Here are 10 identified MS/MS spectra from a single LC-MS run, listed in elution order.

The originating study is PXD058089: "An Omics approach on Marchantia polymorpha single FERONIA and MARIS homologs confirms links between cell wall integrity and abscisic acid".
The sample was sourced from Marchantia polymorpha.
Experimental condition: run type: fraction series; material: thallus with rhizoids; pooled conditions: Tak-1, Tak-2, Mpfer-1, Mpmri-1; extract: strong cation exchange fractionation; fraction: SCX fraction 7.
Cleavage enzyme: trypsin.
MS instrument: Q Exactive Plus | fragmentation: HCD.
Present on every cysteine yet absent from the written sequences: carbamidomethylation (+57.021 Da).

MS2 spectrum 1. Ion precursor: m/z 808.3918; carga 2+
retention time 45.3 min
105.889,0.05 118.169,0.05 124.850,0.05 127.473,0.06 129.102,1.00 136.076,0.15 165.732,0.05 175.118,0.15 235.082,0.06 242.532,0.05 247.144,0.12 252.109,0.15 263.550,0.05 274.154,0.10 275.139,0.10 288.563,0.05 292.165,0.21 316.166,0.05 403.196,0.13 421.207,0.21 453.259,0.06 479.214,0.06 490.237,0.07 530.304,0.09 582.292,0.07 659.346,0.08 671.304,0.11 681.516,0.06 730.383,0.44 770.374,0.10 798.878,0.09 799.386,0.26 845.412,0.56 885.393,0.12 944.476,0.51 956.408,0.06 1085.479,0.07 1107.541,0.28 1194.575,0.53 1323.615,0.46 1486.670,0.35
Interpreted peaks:
  175.118 y1
  530.304 y4
  659.346 y5
  730.383 y6
  845.412 y7
  944.476 y8
  1107.541 y9
  1194.575 y10
  1323.615 y11
  1486.670 y12
  292.165 b2
  421.207 b3
  671.304 b5
  770.374 b6
  885.393 b7
  1085.479 b9
  274.154 b2-H2O
  275.139 b2-NH3
  403.196 b3-H2O
  798.878 prec-H2O++
  479.214 int ESYV
  136.076 Imm-Y
  799.386 prec-H2O++ M+1
Best candidate: KYESYVDAEVQQR selected as M+1
How sure: 0.99
Runners-up: none in contention
Formula: C70H107N19O25
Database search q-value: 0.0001
Neutral mass: 1614.769 Da (M+1 peak)

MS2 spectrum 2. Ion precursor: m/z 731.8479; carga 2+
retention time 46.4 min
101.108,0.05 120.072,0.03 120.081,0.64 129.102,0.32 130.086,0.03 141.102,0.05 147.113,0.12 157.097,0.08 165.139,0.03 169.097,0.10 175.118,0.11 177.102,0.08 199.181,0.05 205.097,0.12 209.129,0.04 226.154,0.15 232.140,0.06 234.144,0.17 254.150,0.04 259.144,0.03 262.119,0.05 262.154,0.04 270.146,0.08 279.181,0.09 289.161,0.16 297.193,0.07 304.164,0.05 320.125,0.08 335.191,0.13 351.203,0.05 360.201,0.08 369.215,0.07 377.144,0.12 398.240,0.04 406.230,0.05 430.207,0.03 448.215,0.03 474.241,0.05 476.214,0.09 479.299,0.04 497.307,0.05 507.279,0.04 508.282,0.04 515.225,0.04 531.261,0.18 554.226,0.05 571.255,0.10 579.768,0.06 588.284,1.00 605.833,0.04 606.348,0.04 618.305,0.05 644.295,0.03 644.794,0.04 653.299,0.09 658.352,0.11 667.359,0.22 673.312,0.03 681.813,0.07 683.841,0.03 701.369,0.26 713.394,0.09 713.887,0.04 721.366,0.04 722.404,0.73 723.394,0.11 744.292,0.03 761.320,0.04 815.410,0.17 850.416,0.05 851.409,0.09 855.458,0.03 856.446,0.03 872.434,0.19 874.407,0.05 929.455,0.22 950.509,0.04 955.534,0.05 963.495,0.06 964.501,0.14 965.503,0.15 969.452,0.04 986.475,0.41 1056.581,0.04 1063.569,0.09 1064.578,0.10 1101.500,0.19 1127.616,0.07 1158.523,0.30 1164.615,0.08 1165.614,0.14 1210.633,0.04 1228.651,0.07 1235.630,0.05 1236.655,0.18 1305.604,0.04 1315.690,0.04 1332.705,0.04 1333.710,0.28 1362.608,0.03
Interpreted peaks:
  175.118 y1
  232.140 y2
  289.161 y3
  360.201 y4
  474.241 y5
  531.261 y6
  588.284 y7
  701.369 y8
  815.410 y9
  872.434 y10
  929.455 y11
  986.475 y12
  1101.500 y13
  1158.523 y14
  579.768 y14++
  1305.604 y15
  653.299 y15++
  1362.608 y16
  681.813 y16++
  157.097 b2
  304.164 b3
  476.214 b5
  761.320 b9
  874.407 b10
  571.255 y7-NH3
  969.452 y12-NH3
  644.295 y15-H2O++
  515.225 b6-H2O
  744.292 b9-NH3
  129.102 a2
  448.215 a5
  177.102 int GF-CO
  205.097 int GF
  262.119 int GFG
  320.125 int FGD
  377.144 int GFGD
  120.081 Imm-F
  644.794 y15-H2O++ M+1
Best candidate: VGFGDGGGNIGGNAGGR selected as M+1
How sure: 0.99
Runners-up: none in contention
Formula: C59H92N22O22
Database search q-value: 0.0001
Neutral mass: 1461.681 Da (M+1 peak)

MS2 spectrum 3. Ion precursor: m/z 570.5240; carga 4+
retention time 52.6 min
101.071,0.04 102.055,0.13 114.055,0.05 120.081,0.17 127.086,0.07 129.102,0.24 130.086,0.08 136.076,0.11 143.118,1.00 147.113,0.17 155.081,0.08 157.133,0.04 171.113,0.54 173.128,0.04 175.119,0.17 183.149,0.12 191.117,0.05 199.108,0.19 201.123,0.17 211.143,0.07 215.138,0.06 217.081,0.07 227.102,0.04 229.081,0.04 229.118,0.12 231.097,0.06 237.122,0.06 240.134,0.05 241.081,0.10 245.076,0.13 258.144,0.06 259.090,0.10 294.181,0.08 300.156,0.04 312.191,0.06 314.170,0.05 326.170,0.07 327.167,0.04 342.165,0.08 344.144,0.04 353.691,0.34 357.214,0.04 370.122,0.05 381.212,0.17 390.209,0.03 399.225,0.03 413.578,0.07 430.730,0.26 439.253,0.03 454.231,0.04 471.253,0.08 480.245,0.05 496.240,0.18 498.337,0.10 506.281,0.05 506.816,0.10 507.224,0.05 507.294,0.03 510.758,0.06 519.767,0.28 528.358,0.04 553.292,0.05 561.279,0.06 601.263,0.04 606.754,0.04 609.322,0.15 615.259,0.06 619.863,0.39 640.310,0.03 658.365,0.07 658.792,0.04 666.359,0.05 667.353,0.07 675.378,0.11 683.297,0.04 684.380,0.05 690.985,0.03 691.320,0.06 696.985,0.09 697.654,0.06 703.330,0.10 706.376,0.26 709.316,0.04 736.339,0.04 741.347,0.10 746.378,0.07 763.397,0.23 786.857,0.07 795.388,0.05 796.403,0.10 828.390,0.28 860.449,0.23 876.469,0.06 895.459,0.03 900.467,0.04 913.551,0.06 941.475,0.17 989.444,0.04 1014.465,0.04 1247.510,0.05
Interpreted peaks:
  147.113 y1
  294.181 y2
  381.212 y3
  496.240 y4
  609.322 y5
  706.376 y6
  353.691 y6++
  763.397 y7
  860.449 y8
  430.730 y8++
  171.113 b2
  300.156 b3
  658.792 b11++
  709.316 b12++
  129.102 y1-H2O
  130.086 y1-NH3
  746.378 y7-NH3
  143.118 a2
  326.170 int PLD
  480.245 int PGPLD
  102.055 Imm-E
  120.081 Imm-F
Best candidate: AVEEEEKEKEDTPGPLDSFK selected as M+2
How sure: 0.99
Runners-up: none in contention
Formula: C98H153N23O39
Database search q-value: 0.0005
Neutral mass: 2278.067 Da (M+2 peak)

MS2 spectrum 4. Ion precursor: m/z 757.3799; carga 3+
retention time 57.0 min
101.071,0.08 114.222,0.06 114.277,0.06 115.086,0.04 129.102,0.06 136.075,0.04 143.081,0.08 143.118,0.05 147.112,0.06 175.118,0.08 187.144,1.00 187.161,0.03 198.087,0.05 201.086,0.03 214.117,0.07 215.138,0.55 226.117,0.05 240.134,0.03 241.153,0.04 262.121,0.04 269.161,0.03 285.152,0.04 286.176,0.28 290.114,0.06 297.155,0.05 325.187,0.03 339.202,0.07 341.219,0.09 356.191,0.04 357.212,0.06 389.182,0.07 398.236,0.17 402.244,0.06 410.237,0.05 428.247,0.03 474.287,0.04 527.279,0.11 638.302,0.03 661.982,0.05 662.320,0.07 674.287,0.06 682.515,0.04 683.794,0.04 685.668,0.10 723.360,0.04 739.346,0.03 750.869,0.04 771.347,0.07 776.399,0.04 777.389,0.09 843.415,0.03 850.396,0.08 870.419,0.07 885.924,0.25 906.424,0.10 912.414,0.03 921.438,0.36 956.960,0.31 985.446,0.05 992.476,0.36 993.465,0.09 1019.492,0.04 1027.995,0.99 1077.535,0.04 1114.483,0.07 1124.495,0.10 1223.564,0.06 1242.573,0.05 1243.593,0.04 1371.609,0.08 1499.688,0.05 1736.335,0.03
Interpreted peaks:
  147.112 y1
  341.219 y3
  398.236 y4
  527.279 y5
  771.347 y7
  870.419 y8
  985.446 y9
  1114.483 y10
  1242.573 y11
  1371.609 y12
  850.396 y15++
  885.924 y16++
  921.438 y17++
  956.960 y18++
  992.476 y19++
  661.982 y19+++
  1027.995 y20++
  685.668 y20+++
  723.360 y21+++
  215.138 b2
  286.176 b3
  357.212 b4
  428.247 b5
  129.102 y1-H2O
  1019.492 y20-NH3++
  339.202 b4-H2O
  410.237 b5-H2O
  187.144 a2
  115.086 int AA-CO
  143.081 int AA
  201.086 int AE
  214.117 int AAA
  285.152 int AAAA
  662.320 y19+++ M+1
Best candidate: TLAAAAAAEKEKEDVEDEGPPK selected as M+1
How sure: 0.99
Runners-up: none in contention
Formula: C96H157N25O38
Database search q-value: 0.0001
Neutral mass: 2269.118 Da (M+1 peak)

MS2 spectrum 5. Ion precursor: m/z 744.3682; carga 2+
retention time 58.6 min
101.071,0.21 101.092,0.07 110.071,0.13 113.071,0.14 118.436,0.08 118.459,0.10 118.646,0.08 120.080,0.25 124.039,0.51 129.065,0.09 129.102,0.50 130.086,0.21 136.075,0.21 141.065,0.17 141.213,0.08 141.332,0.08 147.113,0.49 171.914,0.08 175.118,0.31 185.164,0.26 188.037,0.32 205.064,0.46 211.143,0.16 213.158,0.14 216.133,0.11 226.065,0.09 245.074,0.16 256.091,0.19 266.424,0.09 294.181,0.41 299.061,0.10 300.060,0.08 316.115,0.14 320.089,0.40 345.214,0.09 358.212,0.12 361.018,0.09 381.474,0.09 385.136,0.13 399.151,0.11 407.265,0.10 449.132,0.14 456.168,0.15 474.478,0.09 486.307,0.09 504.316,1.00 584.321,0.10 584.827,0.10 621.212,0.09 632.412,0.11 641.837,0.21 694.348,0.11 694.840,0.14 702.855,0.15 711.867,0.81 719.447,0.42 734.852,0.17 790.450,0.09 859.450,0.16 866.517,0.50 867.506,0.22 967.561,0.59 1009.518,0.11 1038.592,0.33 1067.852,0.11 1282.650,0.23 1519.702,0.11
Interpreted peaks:
  147.113 y1
  294.181 y2
  407.265 y3
  504.316 y4
  632.412 y5
  719.447 y6
  866.517 y7
  967.561 y8
  1038.592 y9
  584.321 y10++
  1282.650 y11
  641.837 y11++
  205.064 b2
  320.089 b3
  449.132 b4
  621.212 b6
  129.102 y1-H2O
  130.086 y1-NH3
  486.307 y4-H2O
  141.065 b2-CH4SO
  256.091 b3-CH4SO
  385.136 b4-CH4SO
  456.168 b5-CH4SO
  711.867 prec-CH4SO++
  734.852 prec-H2O++
  211.143 int PL
  216.133 int SK
  245.074 int DE
  316.115 int DEA
  358.212 int PLF
  120.080 Imm-F
  584.827 y10++ M+1
Best candidate: GM[Oxidation]DEATFSKPLFK selected as M+1
How sure: 0.99
Runners-up: none in contention
Formula: C67H103N15O21S
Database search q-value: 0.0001
Neutral mass: 1486.722 Da (M+1 peak)

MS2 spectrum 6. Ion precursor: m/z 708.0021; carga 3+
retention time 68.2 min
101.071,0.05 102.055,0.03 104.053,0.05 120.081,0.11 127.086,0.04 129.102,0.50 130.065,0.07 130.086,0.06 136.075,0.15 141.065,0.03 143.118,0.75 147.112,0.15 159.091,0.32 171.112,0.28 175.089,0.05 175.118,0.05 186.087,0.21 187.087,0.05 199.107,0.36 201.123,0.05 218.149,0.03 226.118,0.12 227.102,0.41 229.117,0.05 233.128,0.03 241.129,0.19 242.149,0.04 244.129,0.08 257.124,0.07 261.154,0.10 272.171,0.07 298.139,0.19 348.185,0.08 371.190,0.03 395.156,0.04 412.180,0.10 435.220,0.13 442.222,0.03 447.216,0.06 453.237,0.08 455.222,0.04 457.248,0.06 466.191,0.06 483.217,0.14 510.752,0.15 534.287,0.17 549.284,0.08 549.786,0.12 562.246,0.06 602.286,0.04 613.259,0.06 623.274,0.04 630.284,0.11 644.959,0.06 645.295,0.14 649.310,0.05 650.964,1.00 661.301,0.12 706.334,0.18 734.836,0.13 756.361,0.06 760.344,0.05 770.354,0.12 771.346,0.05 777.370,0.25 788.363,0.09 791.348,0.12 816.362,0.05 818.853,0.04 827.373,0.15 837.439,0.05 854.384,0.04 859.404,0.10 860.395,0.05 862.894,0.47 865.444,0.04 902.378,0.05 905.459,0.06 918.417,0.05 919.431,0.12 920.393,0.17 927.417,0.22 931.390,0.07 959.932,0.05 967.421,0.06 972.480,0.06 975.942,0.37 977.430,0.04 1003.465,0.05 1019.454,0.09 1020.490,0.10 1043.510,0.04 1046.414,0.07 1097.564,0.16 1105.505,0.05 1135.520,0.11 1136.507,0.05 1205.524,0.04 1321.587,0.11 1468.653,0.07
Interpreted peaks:
  147.112 y1
  261.154 y2
  348.185 y3
  435.220 y4
  534.287 y5
  649.310 y6
  706.334 y7
  777.370 y8
  905.459 y9
  453.237 y9++
  1020.490 y10
  510.752 y10++
  1135.520 y11
  1321.587 y12
  661.301 y12++
  1468.653 y13
  734.836 y13++
  770.354 y14++
  827.373 y15++
  862.894 y16++
  927.417 y17++
  975.942 y18++
  650.964 y18+++
  171.112 b2
  129.102 y1-H2O
  130.086 y1-NH3
  244.129 y2-NH3
  760.344 y8-NH3
  1003.465 y10-NH3
  854.384 y16-NH3++
  918.417 y17-H2O++
  967.421 y18-NH3++
  143.118 a2
  186.087 int AN
  199.107 int PE-CO
  227.102 int PE
  257.124 int ANA
  298.139 int PEA
  412.180 int PEAN
  483.217 int PEANA
  630.284 int PEANAF
  102.055 Imm-E
  120.081 Imm-F
  159.091 Imm-W
Best candidate: AVPEANAFWDDKAGDVSSNK selected as M+1
How sure: 0.99
Runners-up: none in contention
Formula: C92H137N25O33
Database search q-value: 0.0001
Neutral mass: 2120.984 Da (M+1 peak)

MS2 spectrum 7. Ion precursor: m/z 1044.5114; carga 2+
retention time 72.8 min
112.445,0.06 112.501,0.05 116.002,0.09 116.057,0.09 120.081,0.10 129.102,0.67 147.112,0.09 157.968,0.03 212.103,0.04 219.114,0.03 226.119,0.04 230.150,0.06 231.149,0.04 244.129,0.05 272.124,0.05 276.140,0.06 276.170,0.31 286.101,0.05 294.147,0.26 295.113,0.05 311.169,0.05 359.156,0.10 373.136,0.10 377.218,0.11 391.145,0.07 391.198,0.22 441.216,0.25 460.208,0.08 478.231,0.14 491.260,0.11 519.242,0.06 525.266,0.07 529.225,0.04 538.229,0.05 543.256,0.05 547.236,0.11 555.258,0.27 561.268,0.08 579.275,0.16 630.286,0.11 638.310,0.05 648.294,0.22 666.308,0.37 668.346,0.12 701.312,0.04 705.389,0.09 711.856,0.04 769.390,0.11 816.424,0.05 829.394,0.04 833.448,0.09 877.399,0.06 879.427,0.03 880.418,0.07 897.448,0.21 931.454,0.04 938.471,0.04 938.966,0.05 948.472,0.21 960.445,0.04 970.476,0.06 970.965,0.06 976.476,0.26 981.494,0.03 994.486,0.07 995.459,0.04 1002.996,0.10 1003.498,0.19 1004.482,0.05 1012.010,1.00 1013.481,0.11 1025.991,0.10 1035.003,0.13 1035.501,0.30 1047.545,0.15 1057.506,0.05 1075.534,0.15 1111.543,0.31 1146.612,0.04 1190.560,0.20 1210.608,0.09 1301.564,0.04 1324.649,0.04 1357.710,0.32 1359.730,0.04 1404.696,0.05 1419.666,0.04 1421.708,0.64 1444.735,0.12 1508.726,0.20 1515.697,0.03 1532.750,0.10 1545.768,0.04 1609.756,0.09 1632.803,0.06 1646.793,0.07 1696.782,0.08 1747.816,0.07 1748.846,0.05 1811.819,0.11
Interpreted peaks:
  147.112 y1
  294.147 y2
  441.216 y3
  555.258 y4
  668.346 y5
  769.390 y6
  897.448 y7
  1111.543 y9
  1210.608 y10
  1324.649 y11
  1421.708 y12
  1508.726 y13
  1811.819 y16
  970.476 y17++
  276.170 b2
  391.198 b3
  478.231 b4
  579.275 b5
  666.308 b6
  877.399 b8
  976.476 b9
  1075.534 b10
  1190.560 b11
  1419.666 b13
  1532.750 b14
  1646.793 b15
  970.965 b17++
  129.102 y1-H2O
  230.150 y2-CH4SO
  377.218 y3-CH4SO
  491.260 y4-CH4SO
  538.229 y4-NH3
  705.389 y6-CH4SO
  833.448 y7-CH4SO
  879.427 y7-H2O
  880.418 y7-NH3
  995.459 y8-NH3
  1146.612 y10-CH4SO
  1357.710 y12-CH4SO
  1404.696 y12-NH3
  1444.735 y13-CH4SO
  938.471 y17-CH4SO++
  561.268 b5-H2O
  648.294 b6-H2O
  638.310 a6
  948.472 a9
  1047.545 a10
  1012.010 prec-CH4SO++
  1035.003 prec-H2O++
  1035.501 prec-NH3++
  212.103 int PN
  244.129 int KD
  295.113 int FM[Oxidation]
  311.169 int PNV
  391.145 int DSTS
  525.266 int PNVVD
  120.081 Imm-F
  938.966 y17-CH4SO++ M+1
Best candidate: FKDSTSPNVVDQTLNFM[Oxidation]K selected as M+1
How sure: 0.99
Runners-up: none in contention
Formula: C91H143N23O31S
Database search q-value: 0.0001
Neutral mass: 2087.008 Da (M+1 peak)

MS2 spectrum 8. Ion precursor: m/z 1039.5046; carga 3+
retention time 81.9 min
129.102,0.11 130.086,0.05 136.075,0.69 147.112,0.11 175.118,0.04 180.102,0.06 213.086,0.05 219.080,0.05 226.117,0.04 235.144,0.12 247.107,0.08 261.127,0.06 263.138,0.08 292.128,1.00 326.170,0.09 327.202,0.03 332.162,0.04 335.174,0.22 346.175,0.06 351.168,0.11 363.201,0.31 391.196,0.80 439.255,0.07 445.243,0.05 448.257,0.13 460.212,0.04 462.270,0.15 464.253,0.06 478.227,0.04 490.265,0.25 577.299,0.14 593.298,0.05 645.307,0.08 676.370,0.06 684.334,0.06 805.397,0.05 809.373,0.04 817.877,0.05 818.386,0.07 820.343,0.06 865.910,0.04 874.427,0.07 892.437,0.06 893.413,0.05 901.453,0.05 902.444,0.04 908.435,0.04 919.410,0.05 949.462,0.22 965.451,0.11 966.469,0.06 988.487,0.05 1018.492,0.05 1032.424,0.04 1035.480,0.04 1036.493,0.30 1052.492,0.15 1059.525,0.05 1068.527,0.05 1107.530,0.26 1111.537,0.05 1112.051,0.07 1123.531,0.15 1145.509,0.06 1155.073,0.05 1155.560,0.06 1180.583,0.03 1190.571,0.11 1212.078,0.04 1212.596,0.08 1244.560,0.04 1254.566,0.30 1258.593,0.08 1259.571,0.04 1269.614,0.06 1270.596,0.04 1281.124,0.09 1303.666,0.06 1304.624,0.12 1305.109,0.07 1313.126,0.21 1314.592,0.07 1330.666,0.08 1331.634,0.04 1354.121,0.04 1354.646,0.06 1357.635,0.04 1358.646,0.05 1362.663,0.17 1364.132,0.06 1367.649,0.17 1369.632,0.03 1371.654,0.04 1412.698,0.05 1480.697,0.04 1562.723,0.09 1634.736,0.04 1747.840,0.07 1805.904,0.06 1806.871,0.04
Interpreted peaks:
  147.112 y1
  335.174 y3
  448.257 y4
  676.370 y6
  805.397 y7
  892.437 y8
  949.462 y9
  1036.493 y10
  1107.530 y11
  1254.566 y12
  1367.649 y13
  684.334 y13++
  1805.904 y17
  1111.537 y21++
  1155.073 y22++
  1212.078 y23++
  1313.126 y25++
  1362.663 y26++
  292.128 b3
  391.196 b4
  490.265 b5
  577.299 b6
  893.413 b9
  1634.736 b16
  817.877 b16++
  1747.840 b17
  874.427 b17++
  1112.051 b22++
  1155.560 b23++
  1269.614 b25++
  129.102 y1-H2O
  130.086 y1-NH3
  261.127 y2-NH3
  1018.492 y10-H2O
  1190.571 y12-CH4SO
  1059.525 y20-NH3++
  1281.124 y25-CH4SO++
  1304.624 y25-NH3++
  1354.121 y26-NH3++
  809.373 b16-NH3++
  865.910 b17-NH3++
  363.201 a4
  462.270 a5
  213.086 int PD
  219.080 int M[Oxidation]A
  235.144 int YV-CO
  263.138 int YV
  326.170 int PDL
  332.162 int IM[Oxidation]A
  439.255 int PDLI
  445.243 int IIM[Oxidation]A
  136.075 Imm-Y
Best candidate: GAYVVSDNSSSNKPDLIIM[Oxidation]ASGSEVEIGMK selected as M+2
How sure: 0.99
Runners-up: none in contention
Formula: C131H216N34O49S2
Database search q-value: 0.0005
Neutral mass: 3115.492 Da (M+2 peak)

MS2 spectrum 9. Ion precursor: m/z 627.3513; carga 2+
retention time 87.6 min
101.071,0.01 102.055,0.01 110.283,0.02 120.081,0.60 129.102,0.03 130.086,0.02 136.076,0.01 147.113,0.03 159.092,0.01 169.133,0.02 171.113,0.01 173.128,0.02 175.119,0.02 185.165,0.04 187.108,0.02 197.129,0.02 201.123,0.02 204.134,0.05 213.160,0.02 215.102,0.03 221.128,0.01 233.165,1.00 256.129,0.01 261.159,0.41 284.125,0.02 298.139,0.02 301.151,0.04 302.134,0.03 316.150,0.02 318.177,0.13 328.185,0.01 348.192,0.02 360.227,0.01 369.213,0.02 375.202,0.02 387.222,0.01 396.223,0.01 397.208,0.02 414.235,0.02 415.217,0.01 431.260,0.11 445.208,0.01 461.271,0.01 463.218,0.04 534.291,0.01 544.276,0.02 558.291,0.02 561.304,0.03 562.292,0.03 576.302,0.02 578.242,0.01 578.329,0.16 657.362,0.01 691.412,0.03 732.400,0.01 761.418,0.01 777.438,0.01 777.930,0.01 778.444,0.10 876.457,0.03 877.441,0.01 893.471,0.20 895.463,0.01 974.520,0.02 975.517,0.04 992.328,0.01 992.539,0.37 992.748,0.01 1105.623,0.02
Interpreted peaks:
  147.113 y1
  204.134 y2
  318.177 y3
  431.260 y4
  578.329 y5
  691.412 y6
  778.444 y7
  893.471 y8
  992.539 y9
  1105.623 y10
  261.159 b2
  360.227 b3
  562.292 b5
  129.102 y1-H2O
  130.086 y1-NH3
  187.108 y2-NH3
  301.151 y3-NH3
  414.235 y4-NH3
  561.304 y5-NH3
  761.418 y7-NH3
  974.520 y9-H2O
  975.517 y9-NH3
  544.276 b5-H2O
  657.362 b6-H2O
  233.165 a2
  534.291 a5
  173.128 int SI-CO
  185.165 int IV-CO
  201.123 int SI
  213.160 int IV
  215.102 int VD
  284.125 int VDS-H2O
  298.139 int DSI-H2O
  302.134 int VDS
  316.150 int DSI
  328.185 int IVD
  348.192 int SIF
  375.202 int FLN
  415.217 int IVDS
  463.218 int DSIF
  120.081 Imm-F
Best candidate: FIVDSIFLNGK selected as M+1
How sure: 0.99
Runners-up: none in contention
Formula: C60H93N13O16
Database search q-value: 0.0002
Neutral mass: 1252.688 Da (M+1 peak)

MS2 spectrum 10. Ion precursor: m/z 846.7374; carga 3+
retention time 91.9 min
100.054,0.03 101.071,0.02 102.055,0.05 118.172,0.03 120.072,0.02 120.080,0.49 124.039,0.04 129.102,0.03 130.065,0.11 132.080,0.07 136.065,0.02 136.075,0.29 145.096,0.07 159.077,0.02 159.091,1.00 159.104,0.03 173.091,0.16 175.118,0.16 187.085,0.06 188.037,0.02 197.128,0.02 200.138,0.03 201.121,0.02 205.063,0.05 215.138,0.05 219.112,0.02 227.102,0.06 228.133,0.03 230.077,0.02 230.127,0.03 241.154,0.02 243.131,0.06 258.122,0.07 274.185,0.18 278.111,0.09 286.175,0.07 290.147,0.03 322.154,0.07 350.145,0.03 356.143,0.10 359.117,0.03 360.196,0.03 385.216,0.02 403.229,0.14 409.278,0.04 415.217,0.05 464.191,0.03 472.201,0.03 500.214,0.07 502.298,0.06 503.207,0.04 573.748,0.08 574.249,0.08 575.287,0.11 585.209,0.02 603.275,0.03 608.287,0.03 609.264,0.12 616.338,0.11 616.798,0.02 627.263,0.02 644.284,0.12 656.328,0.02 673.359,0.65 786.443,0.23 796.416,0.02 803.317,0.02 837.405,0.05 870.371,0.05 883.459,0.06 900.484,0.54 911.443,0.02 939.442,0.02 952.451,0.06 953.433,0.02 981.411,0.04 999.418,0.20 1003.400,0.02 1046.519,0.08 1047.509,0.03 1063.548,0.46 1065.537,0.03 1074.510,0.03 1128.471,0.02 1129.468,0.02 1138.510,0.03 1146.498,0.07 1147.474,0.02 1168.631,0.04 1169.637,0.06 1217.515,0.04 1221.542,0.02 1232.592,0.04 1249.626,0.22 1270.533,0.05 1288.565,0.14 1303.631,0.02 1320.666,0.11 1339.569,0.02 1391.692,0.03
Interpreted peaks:
  175.118 y1
  274.185 y2
  403.229 y3
  502.298 y4
  616.338 y5
  673.359 y6
  786.443 y7
  900.484 y8
  1063.548 y9
  1249.626 y10
  1320.666 y11
  1391.692 y12
  173.091 b2
  286.175 b3
  415.217 b4
  644.284 b6
  870.371 b8
  999.418 b9
  1146.498 b10
  1217.515 b11
  1288.565 b12
  385.216 y3-H2O
  656.328 y6-NH3
  883.459 y8-NH3
  1046.519 y9-NH3
  1232.592 y10-NH3
  616.798 y10-NH3++
  1303.631 y11-NH3
  627.263 b6-NH3
  981.411 b9-H2O
  1128.471 b10-H2O
  1129.468 b10-NH3
  145.096 a2
  200.138 int NL-CO
  215.138 int IE-CO
  219.112 int FA
  227.102 int PE
  228.133 int NL
  230.077 int ND
  230.127 int AW-CO
  243.131 int IE
  258.122 int AW
  278.111 int YN
  290.147 int FAA
  356.143 int PEE
  359.117 int END
  464.191 int WYN
  472.201 int IEND
  503.207 int PEEF
  574.249 int PEEFA
  102.055 Imm-E
  120.080 Imm-F
  136.075 Imm-Y
  159.091 Imm-W
Best candidate: TAIENDPEEFAAWYNLGNVEVR selected as M+1
How sure: 0.99
Runners-up: none in contention
Formula: C113H165N29O38
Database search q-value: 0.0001
Neutral mass: 2537.190 Da (M+1 peak)